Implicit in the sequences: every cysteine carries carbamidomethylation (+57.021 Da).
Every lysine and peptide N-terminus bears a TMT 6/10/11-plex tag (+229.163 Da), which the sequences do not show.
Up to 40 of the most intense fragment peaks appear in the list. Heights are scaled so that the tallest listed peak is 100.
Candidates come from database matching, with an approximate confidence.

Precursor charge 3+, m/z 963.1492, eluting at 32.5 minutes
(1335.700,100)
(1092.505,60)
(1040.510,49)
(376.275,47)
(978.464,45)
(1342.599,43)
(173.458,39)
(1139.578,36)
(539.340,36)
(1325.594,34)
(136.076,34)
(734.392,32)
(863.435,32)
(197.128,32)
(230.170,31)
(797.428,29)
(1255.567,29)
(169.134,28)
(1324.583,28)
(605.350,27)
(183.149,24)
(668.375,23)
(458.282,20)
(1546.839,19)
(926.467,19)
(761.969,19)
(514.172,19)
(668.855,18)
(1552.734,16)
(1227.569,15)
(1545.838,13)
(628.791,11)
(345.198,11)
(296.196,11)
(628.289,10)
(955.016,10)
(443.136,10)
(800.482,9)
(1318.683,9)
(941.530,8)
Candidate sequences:
* DIFEEDNYSPIPVVNEEEYK, probability 99%
Elemental formula: C125[13C]8H197N25[15N]2O44
Matched intensity: 81%
Bonds covered: 16 of 19
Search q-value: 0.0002
Protein match: Exocyst complex component 6 (EXOC6, Q8TAG9)
Residues: 438-457
Taxon: Homo sapiens
Neutral mass: 2886.426 Da
Residues the ladder does not order: P10-I11, P12-V13
Marked peaks: 376.275 [y1], 539.340 [y2], 797.428 [y4], 926.467 [y5], 1040.510 [y6], 1139.578 [y7], 1335.700 [y9], 1545.838 [y11], 345.198 [b1], 458.282 [b2], 605.350 [b3], 734.392 [b4], 863.435 [b5], 978.464 [b6], 1092.505 [b7], 1255.567 [b8], 1342.599 [b9], 1552.734 [b11], 1318.683 [y9-NH3], 1324.583 [b9-H2O], 1227.569 [a8], 169.134 [internal PV-CO], 197.128 [internal PV], 296.196 [internal PVV], 136.076 [Imm-Y], 230.170 [intact tag], 1325.594 [b9-H2O iso1], 1546.839 [y11 iso1]

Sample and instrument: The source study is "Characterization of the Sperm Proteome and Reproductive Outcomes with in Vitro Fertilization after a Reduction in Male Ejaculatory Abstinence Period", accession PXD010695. Source organism: Homo sapiens. Sample conditions: material: sperm from semen; clinical group: normal. Proteins were subjected to digestion with trypsin. Spectra were acquired by HCD fragmentation; the instrument was Orbitrap Fusion.